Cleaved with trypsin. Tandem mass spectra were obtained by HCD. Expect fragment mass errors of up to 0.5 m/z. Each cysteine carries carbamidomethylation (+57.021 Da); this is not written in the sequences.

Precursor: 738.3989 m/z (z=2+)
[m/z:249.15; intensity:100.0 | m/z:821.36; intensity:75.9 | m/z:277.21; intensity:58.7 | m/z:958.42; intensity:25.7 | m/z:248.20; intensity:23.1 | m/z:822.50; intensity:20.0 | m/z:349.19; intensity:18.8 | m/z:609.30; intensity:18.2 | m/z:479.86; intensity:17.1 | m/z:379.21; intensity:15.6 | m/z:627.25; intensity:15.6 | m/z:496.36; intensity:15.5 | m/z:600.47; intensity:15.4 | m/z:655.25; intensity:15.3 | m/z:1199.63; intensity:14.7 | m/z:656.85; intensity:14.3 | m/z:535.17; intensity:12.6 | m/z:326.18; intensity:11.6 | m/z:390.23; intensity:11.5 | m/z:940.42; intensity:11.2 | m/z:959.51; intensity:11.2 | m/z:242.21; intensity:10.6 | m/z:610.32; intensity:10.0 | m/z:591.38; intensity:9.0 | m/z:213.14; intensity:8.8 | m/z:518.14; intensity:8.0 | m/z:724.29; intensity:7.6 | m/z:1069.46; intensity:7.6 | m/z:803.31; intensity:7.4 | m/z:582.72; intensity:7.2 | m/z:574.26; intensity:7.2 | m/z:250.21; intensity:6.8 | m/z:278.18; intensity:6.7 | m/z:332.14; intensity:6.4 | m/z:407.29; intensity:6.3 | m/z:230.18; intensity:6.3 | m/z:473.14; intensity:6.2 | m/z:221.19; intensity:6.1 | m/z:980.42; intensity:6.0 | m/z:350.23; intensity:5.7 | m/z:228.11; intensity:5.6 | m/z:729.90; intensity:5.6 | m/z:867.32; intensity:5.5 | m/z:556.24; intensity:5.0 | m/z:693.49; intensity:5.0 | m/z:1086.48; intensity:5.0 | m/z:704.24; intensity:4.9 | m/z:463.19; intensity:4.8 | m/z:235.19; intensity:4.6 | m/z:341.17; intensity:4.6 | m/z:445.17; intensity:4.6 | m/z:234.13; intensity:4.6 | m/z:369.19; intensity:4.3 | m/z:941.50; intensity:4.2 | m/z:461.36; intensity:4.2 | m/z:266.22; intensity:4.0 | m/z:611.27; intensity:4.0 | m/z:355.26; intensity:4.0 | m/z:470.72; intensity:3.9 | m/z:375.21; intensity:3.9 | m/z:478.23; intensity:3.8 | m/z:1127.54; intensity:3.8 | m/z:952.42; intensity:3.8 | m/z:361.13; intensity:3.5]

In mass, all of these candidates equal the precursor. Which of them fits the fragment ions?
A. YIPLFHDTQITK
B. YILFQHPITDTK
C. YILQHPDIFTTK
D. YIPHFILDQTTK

Answer: C, YILQHPDIFTTK. Matching the b and y ions to the spectrum gives 6 for A, 8 for B, 19 for C and 7 for D.

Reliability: very strong, 99%
Annotated peaks: 249.15 is a2+ | 821.36 is y7+ | 277.21 is b2+ | 958.42 is y8+ | 248.20 is y2+ | 822.50 is y7+ 13C | 349.19 is y3+ | 609.30 is y5+ | 479.86 is y8++ | 627.25 is a5+ | 496.36 is y4+ | 600.47 is y10++ | 655.25 is b5+ | 1199.63 is y10+ | 390.23 is b3+ | 940.42 is y8-H2O+ | 959.51 is y8+ 13C | 591.38 is y5-H2O+ or y10-H2O++ | 518.14 is b4+ | 724.29 is y6+ | 1069.46 is y9-NH3+ | 803.31 is y7-H2O+ | 332.14 is y3-NH3+ | 230.18 is y2-H2O+ | 980.42 is b8+ | 350.23 is y3+ 13C | 867.32 is b7+ | 1086.48 is y9+ | 478.23 is y4-H2O+ | 1127.54 is b9+